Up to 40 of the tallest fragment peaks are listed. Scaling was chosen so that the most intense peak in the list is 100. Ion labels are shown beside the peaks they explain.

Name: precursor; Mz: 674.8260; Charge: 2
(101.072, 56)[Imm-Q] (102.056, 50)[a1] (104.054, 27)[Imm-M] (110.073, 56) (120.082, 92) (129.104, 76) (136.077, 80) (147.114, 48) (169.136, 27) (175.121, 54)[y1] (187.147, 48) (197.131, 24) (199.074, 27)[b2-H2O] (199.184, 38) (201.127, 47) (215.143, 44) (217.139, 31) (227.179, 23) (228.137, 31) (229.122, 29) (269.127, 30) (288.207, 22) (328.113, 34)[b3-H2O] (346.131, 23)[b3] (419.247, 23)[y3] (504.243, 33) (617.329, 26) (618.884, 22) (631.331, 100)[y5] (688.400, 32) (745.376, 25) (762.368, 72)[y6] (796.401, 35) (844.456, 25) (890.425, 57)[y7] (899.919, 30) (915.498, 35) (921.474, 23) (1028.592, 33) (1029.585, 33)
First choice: ESELQMPDIMR
Reliability: 99%
Modified residues: none; Chemical formula: C55H93N15O20S2; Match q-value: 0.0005; Protein's organism: Homo sapiens; Termini: one end was not made by the enzyme; Order not fixed by the main ion series: E1-E3, P7-D8, I9-M10

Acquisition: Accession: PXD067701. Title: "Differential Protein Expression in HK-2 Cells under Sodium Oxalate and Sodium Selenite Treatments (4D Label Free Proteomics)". The sample comes from Homo sapiens. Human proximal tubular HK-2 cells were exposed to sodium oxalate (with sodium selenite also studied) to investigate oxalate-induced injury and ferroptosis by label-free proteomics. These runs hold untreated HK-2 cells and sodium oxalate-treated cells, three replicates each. Sample details: strain: HK-2; material: cells. Enzyme used for proteolysis: trypsin. The instrument in this experiment was Q Exactive; ions were fragmented by HCD.